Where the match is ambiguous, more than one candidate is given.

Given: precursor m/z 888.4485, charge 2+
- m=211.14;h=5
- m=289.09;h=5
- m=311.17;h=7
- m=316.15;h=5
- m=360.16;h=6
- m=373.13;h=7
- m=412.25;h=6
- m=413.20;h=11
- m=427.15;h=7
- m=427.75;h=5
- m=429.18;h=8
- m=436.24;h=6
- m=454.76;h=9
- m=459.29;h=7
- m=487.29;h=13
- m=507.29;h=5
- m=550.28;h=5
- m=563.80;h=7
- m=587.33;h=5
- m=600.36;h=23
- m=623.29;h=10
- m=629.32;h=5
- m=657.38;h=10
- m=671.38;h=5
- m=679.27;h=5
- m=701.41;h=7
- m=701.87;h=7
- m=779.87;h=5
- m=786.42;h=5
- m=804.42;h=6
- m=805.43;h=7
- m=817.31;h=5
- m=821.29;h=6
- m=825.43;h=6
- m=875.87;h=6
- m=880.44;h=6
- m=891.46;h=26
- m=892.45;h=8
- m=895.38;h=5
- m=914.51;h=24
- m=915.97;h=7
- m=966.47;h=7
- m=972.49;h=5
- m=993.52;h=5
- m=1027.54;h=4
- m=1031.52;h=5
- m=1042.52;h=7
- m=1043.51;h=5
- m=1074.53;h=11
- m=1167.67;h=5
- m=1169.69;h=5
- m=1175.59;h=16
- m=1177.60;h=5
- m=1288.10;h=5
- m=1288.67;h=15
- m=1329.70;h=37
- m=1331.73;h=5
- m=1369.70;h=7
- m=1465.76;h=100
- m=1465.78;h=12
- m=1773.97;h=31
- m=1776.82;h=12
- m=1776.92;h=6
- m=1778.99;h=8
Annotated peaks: y7 804.42, y8 +S 891.46, y12 1329.70, b3 +MDL 360.16, b9 972.49, b10 +A 1043.51, y7-H2O 786.42, b4-H2O 429.18
Leading candidate: MDLSPDLISAC[Carbamidomethyl]LALEK
Match confidence: 0.90
Elemental formula: C76H130N18O26S2; Theoretical neutral mass: 1774.8845 Da; Error: -1.2 ppm; Bond coverage: 5 of 15; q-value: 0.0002; Protein: KN motif and ankyrin repeat domain-containing protein 2 (Kank2, Q8BX02); Residues: 580-595

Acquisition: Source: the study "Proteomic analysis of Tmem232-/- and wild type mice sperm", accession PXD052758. Species of origin: Mus musculus. The protease used was trypsin. Spectra were acquired on timsTOF Pro. Charge deconvolution was applied to those fragments whose charge was readable.